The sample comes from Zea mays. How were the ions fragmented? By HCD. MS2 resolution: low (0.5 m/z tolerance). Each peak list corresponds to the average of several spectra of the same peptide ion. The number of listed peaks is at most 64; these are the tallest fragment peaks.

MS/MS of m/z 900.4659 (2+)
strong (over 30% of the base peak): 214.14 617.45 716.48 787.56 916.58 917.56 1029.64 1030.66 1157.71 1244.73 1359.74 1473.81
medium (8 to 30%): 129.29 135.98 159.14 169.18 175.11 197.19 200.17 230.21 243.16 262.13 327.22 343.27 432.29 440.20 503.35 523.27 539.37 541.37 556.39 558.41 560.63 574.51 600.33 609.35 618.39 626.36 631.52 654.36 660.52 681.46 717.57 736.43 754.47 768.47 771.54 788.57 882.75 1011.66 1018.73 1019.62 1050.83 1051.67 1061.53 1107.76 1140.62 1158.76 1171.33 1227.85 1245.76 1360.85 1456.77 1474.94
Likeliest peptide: VNLNDSQLEAVNAGLSR
ID confidence: confident
Runners-up: none
Elemental formula: C74H126N24O28
Bonds covered: 14 of 16
Residues whose order the peaks leave open: V1-N2, G14-L15
Ion assignments: 175.11 = y1; 197.19 = b2-NH3; 214.14 = b2; 262.13 = y2; 327.22 = b3; 432.29 = y4; 503.35 = y5; 539.37 = b5-NH3; 556.39 = b5; 600.33 = y6-NH3; 617.45 = y6; 618.39 = y6 M+1; 626.36 = b6-NH3; 716.48 = y7; 717.57 = y7 M+1; 754.47 = b7-NH3; 771.54 = b7; 787.56 = y8; 788.57 = y8 M+1; 916.58 = y9; 917.56 = y9 M+1; 1011.66 = y10-H2O; 1029.64 = y10; 1030.66 = y10 M+1; 1140.62 = y11-NH3; 1157.71 = y11; 1158.76 = y11 M+1; 1244.73 = y12; 1245.76 = y12 M+1; 1359.74 = y13; 1360.85 = y13 M+1; 1456.77 = y14-NH3; 1473.81 = y14; 1474.94 = y14 M+1